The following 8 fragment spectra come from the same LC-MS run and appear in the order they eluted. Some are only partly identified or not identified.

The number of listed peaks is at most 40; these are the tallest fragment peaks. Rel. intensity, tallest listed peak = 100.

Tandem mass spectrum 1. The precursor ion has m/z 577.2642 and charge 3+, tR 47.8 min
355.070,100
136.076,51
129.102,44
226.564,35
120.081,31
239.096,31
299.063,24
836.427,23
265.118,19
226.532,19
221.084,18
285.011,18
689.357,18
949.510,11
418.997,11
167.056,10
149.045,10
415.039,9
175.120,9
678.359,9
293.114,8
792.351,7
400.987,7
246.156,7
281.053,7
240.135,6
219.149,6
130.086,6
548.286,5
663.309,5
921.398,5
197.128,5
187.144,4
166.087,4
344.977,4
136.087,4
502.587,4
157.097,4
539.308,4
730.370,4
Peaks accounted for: 120.081 imm F; 175.120 y1; 219.149 a2; 548.286 y4; 663.309 y5; 678.359 b6; 792.351 y6; 921.398 y7
Candidates:
1. FVSKDTMEEDMLER - 90%
Formula: C72H116N18O27S2

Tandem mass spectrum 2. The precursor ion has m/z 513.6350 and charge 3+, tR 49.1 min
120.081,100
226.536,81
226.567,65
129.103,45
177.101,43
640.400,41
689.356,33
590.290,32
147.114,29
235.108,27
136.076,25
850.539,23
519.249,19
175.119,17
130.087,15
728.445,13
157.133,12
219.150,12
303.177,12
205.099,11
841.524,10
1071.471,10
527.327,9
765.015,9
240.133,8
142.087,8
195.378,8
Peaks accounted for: 175.119 y1; 303.177 y2; 519.249 y4; 590.290 y5; 640.400 b6; 689.356 y6; 850.539 b8
Candidates:
1. KVLGEIPIVASEQR - 99%
Formula: C68H119N19O21
From protein: Coatomer subunit beta (FOMPIDRAFT_1159068, S8FZ77)

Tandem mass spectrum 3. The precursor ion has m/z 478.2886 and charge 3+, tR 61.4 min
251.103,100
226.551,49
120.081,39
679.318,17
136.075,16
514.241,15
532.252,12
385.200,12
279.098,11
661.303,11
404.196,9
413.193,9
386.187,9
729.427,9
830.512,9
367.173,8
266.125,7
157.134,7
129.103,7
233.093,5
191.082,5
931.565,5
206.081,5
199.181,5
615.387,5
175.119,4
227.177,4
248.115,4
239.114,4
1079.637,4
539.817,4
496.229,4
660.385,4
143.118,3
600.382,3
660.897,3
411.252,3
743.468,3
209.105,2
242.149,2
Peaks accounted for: 120.081 imm F; 157.134 a2; 175.119 y1; 242.149 b3; 539.817 y9++; 615.387 y5; 660.385 y12++; 743.468 y6; 830.512 y7; 931.565 y8
Candidates:
1. IAGIFTSKDIVLR - 99%
Formula: C66H113N17O18

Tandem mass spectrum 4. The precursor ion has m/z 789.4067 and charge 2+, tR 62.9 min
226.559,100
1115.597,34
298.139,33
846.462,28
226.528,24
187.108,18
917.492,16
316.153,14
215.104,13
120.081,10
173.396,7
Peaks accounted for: 120.081 imm F; 187.108 a2; 215.104 b2; 298.139 b3-H2O; 316.153 b3; 846.462 y8; 917.492 y9; 1115.597 y11
Candidates:
1. DVTFPTAPSTEITAK - 90%
Formula: C70H112N16O25

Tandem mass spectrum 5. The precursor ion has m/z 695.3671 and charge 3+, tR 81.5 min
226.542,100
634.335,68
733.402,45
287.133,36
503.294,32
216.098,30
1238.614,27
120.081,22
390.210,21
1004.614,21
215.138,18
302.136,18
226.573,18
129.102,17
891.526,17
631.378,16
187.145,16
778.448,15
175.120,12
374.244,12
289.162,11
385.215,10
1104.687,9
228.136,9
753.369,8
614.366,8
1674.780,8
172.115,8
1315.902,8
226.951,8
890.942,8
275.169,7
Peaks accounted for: 120.081 imm F; 175.120 y1; 187.145 a2; 215.138 b2; 228.136 int. NI; 289.162 y3; 390.210 y4; 503.294 y5; 634.335 y6; 733.402 y7; 1238.614 b11
Candidates:
1. ITDFVKFDTGNIVMITGGR - 90%
Formula: C93H150N24O28S
From protein: 40S ribosomal protein S4 (FOMPIDRAFT_1022605, S8EEK6)
Probably mixed in: TNAVLLFGSIVQK [z=2] - 216.098 b2; 287.133 b3; 631.378 y6; 778.448 y7; 891.526 y8; 1004.614 y9

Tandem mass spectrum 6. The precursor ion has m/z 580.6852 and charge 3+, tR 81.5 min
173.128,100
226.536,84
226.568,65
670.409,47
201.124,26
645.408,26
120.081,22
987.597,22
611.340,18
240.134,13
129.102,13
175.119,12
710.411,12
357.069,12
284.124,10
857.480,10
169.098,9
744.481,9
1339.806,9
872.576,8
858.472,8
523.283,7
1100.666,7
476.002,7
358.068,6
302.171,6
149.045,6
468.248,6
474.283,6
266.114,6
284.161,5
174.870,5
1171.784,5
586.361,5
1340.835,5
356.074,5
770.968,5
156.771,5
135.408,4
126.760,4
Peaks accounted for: 120.081 imm F; 169.098 int. PA; 173.128 a2; 175.119 y1; 201.124 b2; 240.134 int. PAA; 284.161 b3-H2O; 302.171 b3; 468.248 int. PAALD; 586.361 y10++; 645.408 y5; 670.409 y12++; 744.481 y6; 872.576 y7; 987.597 y8; 1339.806 y12
Candidates:
1. TVTVPAALDKVPLFIR - 99%
Formula: C82H138N20O21
From protein: Glucosidase II subunit alpha (FOMPIDRAFT_158335, S8ECS5)

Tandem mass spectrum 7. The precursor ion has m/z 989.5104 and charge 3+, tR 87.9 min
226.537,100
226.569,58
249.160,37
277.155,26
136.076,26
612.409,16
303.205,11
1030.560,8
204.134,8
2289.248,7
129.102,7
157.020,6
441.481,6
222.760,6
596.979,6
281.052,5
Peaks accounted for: 129.102 y1-H2O; 136.076 imm Y; 204.134 y2; 249.160 a2; 277.155 b2; 303.205 y3; 612.409 y6; 1030.560 y18++
Candidates:
1. IYIDSNSNPEAFLKENNLYEPLVVGK - 60%

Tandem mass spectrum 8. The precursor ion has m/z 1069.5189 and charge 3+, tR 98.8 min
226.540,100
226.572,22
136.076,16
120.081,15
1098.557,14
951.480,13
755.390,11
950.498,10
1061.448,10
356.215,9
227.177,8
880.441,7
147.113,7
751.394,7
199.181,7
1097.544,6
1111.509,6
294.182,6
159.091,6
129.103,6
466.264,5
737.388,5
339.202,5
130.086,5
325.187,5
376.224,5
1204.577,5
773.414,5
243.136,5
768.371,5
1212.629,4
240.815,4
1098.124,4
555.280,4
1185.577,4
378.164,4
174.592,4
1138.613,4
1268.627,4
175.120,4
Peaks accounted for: 120.081 imm F; 129.103 y1-H2O; 130.086 y1-NH3; 136.076 imm Y; 147.113 y1; 294.182 y2; 466.264 y4; 555.280 int. PESVAA; 755.390 b7-H2O; 773.414 b7; 950.498 y9; 1097.544 y10; 1185.577 b11
Candidates:
1. VTEQLTTPESVAADEFDYLFAENGLTAFK - 90%
Formula: C145H216N32O50
From protein: Phosphomannomutase (FOMPIDRAFT_1060049, S8E8F7)

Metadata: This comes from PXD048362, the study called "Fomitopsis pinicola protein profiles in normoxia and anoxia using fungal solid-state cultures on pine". In terms of species, the sample is from Fomitopsis pinicola. Proteolytic enzyme: trypsin. The data come from Orbitrap Exploris 480.